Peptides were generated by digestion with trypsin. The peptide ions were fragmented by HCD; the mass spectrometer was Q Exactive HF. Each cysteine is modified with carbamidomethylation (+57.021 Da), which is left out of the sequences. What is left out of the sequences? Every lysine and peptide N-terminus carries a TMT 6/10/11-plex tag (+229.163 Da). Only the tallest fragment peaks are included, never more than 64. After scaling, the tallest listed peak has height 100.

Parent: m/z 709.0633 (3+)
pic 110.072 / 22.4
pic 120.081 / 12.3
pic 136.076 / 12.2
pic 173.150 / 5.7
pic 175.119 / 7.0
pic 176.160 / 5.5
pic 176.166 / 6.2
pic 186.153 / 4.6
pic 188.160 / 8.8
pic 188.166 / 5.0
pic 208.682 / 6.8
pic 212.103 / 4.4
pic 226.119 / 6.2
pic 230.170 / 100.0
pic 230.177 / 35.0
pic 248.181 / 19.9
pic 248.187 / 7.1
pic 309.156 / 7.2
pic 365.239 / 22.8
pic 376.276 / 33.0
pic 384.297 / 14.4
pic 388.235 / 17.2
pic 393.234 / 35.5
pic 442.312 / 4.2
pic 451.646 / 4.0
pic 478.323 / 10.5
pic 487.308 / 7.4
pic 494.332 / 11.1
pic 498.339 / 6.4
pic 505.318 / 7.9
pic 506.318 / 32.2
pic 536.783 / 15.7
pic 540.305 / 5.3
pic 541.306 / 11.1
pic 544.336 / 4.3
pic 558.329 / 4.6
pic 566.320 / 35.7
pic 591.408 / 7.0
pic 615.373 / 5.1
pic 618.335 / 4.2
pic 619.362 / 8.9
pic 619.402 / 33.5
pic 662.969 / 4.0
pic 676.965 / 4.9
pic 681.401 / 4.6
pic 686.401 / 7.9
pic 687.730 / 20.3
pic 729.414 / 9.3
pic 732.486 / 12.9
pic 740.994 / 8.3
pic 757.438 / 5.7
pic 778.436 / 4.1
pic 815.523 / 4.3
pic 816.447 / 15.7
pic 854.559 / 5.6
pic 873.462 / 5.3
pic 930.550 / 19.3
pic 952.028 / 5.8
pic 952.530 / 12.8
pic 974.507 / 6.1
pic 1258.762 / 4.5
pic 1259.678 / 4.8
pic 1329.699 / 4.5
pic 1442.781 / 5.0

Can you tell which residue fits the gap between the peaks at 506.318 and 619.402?
The separation is 113.084, consistent with leucine or isoleucine (L/I) at residue mass 113.084.

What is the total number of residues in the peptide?
13 residues.

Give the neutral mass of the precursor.
2124.168 Da, obtained as 3 × (m/z − 1.00728).

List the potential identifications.
YLLLM[Oxidation]DLQDRNEK (confident)

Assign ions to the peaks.
136.076 is imm Y, 230.170 is cleaved tag, 365.239 is a1, 376.276 is y1, 388.235 is y4++, 393.234 is b1, 478.323 is a2, 487.308 is y2-H2O, 505.318 is y2, 506.318 is b2, 566.320 is y7++, 591.408 is a3, 619.362 is y3, 619.402 is b3, 687.730 is p-CH4SO+++, 732.486 is b4, 815.523 is b5-CH4SO, 873.462 is y5-NH3, 930.550 is b6-CH4SO, 1329.699 is y9-CH4SO, 1442.781 is y10-CH4SO

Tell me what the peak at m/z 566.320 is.
Ion: y7++. m/z: 566.320. Corresponds to the last 7 residues (LQDRNEK), charge 2+.